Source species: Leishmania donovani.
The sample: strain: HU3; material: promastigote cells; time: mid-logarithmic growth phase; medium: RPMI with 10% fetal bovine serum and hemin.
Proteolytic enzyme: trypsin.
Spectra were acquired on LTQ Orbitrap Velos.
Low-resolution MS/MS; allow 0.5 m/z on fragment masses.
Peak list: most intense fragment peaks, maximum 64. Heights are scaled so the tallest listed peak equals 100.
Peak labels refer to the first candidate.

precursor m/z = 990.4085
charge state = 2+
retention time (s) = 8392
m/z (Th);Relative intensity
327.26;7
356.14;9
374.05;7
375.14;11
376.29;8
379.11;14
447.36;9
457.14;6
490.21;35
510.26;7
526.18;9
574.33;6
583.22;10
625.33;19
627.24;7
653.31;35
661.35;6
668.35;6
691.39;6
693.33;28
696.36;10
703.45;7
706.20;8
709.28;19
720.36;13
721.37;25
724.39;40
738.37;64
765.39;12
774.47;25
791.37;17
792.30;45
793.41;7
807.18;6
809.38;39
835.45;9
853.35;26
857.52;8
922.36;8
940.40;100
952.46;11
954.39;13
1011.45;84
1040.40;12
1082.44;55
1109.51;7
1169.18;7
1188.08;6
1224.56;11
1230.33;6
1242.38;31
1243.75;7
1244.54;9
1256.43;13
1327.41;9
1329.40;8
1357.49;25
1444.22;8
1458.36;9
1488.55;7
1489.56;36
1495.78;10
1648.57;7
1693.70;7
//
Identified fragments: 375.14 is y3+ +AER; 490.21 is y4+ +D; 653.31 is y5+ +Y; 724.39 is y6+ +A; 853.35 is y7+ +E; 940.40 is y8+ +S; 1011.45 is y9+ +A; 1082.44 is y10+ +A; 1242.38 is y11+ +C(+57.02); 1357.49 is y12+ +D; 1488.55 is y13+ +M; 1648.57 is y14+ +C(+57.02); 738.37 is b6+; 1040.40 is b9+ +C(+57.02)AA; 1256.43 is b11+ +SE; 1327.41 is b12+ +A; 922.36 is y8-H2O+; 1224.56 is y11-H2O+; 720.36 is b6-H2O+; 1109.51 is b10-H2O+
Suggested sequence: FAIC(+57.02)MDC(+57.02)AASEAYDAER
Assignment confidence: confident
Mods: carbamidomethylation on C4 and carbamidomethylation on C7
Formula: C81H122N22O30S3
Precursor error: +8.3 ppm
Intensity explained: 52%
Observed mass: 1978.802 Da
Residues whose order the peaks leave open: F1-I3, A15-R17